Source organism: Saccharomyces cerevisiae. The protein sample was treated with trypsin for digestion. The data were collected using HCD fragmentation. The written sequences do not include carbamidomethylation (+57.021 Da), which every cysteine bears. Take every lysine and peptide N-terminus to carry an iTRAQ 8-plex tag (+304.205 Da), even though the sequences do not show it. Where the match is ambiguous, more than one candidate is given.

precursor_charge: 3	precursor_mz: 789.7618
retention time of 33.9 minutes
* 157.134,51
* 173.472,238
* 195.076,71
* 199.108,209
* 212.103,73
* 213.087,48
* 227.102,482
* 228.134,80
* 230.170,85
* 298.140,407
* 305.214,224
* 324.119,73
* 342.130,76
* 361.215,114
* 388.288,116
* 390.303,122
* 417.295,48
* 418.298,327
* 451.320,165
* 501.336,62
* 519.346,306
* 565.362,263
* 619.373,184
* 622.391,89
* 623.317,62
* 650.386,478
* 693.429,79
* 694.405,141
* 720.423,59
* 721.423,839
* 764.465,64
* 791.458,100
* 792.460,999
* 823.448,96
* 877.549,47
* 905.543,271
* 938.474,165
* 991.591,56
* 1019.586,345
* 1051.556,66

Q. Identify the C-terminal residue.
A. Lysine, K.

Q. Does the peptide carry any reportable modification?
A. None.

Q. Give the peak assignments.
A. 451.320: y1 +K | 565.362: y2 +N | 694.405: y3 +E | 823.448: y4 +E | 938.474: y5 +D | 1051.556: y6 +I | 418.298: b1 +I | 519.346: b2 +T | 650.386: b3 +M | 721.423: b4 +A | 792.460: b5 +A | 905.543: b6 +L | 1019.586: b7 +N | 501.336: b2-H2O | 390.303: a1 | 622.391: a3 | 693.429: a4 | 764.465: a5 | 877.549: a6 | 991.591: a7 | 199.108: internal-PE-CO | 212.103: internal-NP | 227.102: internal-PE | 228.134: internal-LN | 298.140: internal-PEA | 305.214: intact tag

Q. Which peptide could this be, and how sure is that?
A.
1. ITMAALNPEAIDEENK: confident, 99%

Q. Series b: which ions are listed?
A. b1, b2, b3, b4, b5, b6 and b7.

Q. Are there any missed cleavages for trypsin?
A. There are none.

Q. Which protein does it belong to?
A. Peptidyl-prolyl cis-trans isomerase (FPR3, P38911), residues 33 to 48.

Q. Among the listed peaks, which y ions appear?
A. y1, y2, y3, y4, y5 and y6.